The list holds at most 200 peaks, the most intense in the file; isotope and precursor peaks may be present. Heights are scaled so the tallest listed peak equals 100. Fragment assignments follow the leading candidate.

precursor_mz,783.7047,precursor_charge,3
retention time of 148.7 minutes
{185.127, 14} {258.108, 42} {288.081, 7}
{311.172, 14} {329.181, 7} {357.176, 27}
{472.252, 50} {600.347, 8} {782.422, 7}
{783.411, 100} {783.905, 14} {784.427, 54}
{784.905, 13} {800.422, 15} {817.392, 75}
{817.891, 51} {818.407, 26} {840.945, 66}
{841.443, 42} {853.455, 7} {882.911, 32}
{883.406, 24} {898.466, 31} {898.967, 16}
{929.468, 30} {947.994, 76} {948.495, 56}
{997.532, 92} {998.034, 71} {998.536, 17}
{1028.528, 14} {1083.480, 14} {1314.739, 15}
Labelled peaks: 472.252 is y4+; 600.347 is y5+ +K; 800.422 is y7+ +AE; 929.468 is y8+ +E; 1028.528 is y9+ +V; 817.392 is y15++; 882.911 is y16++ +M; 185.127 is b2+ +IA; 357.176 is b4+ +DG; 329.181 is a4+; 288.081 is int DGD; 817.891 is y15++ isotope; 883.406 is y16++ isotope
Best hit: IADGDLMGFDASQVEAEKPEAR
Match confidence: probable
Alternatives: none
Mods: none
Theoretical neutral mass: 2348.0954 Da
Error: -1.3 ppm
Intensity explained: 31%
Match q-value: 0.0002

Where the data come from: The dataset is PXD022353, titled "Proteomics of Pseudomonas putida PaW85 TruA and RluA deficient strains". Taxon: Pseudomonas putida KT2440. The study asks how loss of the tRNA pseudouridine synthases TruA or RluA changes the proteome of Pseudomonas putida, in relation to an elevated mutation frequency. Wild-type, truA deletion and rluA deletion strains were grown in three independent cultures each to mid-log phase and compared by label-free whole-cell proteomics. Digested with trypsin. These spectra were measured on LTQ Orbitrap XL.